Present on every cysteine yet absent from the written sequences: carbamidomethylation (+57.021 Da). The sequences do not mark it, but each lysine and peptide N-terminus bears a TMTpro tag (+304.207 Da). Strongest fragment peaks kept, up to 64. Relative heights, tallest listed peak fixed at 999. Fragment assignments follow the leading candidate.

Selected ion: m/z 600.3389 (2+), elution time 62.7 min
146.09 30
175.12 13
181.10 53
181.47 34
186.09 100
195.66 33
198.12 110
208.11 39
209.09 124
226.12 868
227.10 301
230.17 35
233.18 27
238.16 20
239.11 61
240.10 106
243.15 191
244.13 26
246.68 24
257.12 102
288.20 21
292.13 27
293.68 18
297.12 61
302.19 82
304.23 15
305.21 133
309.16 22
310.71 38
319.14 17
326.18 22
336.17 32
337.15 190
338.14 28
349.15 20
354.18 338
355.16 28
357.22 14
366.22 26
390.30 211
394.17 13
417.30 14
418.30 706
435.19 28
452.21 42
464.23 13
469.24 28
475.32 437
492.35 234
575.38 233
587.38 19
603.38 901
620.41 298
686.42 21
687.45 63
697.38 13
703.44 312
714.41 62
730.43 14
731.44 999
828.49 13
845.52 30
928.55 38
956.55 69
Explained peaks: [(186.09, "internal-GQ"), (226.12, "y2-H2O+"), (227.10, "y2-NH3+"), (244.13, "y2+"), (257.12, "internal-QQ"), (305.21, "intact tag"), (354.18, "y3-H2O+"), (355.16, "y3-NH3+"), (390.30, "a1+"), (418.30, "b1+"), (452.21, "y4-NH3+"), (469.24, "y4+"), (475.32, "b2+"), (575.38, "a3+"), (603.38, "b3+"), (703.44, "a4+"), (714.41, "b4-NH3+"), (731.44, "b4+"), (828.49, "b5+"), (928.55, "a6+"), (956.55, "b6+")]
Plausible peptides: {"IGQQPQQP": 0.99}
Modifications: only the fixed ones; Formula: C46[13C]7H87N13[15N]2O16; Precursor mass error: +0.1 ppm; Precursor neutral mass: 1198.663 Da; Stretches of unproven order: Q7-P8

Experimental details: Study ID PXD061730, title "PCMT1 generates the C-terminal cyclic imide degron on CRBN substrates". The study's record names Homo sapiens and Mus musculus. Digestion was done with trypsin. MS/MS on Orbitrap Eclipse, fragmentation by HCD.